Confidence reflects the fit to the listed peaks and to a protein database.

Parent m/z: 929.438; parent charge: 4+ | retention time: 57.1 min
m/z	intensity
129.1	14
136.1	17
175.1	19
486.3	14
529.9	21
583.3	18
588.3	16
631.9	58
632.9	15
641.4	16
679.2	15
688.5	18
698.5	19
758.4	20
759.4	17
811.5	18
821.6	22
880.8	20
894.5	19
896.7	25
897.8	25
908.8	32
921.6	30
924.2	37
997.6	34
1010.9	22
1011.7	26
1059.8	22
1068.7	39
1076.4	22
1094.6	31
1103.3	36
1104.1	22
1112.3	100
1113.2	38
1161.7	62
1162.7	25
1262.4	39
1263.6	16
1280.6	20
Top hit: TTDRSEESTSVSLVSDTDYDTQNSVSVLDAHTVR
Posterior probability: 90%
Next best: none close
Chemical formula: C151H244N44O65
Calculated mass: 3713.7140 Da
Bond coverage: 12 of 33
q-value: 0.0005
Taxon: Mus musculus
Precursor neutral mass: 3713.723 Da
Stretches of unproven order: T1-S10, V11-S12, T17-Y19, D20-V25, S26-V27, A30-V33
Peak labels: {"1112.3": "y20^2", "1161.7": "y21^2", "1068.7": "y19^2", "1103.3": "y20-H2O^2", "997.6": "y9", "1094.6": "b10", "1059.8": "y19-H2O^2", "1076.4": "b10-H2O", "1010.9": "y18^2", "821.6": "y15^2", "1280.6": "b12", "698.5": "y6", "175.1": "y1", "583.3": "y5", "811.5": "y7", "136.1": "Y immonium"}

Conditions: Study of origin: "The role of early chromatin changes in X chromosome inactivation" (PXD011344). Sampled organism(s): Mus musculus. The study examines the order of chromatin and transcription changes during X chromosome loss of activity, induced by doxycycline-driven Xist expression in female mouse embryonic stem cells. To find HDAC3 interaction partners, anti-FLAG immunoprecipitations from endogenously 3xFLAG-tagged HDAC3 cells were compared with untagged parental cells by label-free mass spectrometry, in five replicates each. The protease here was trypsin. Mass spectrometer: Orbitrap Fusion. Fragmentation method: HCD. Low-resolution MS/MS; allow 0.5 m/z on fragment masses.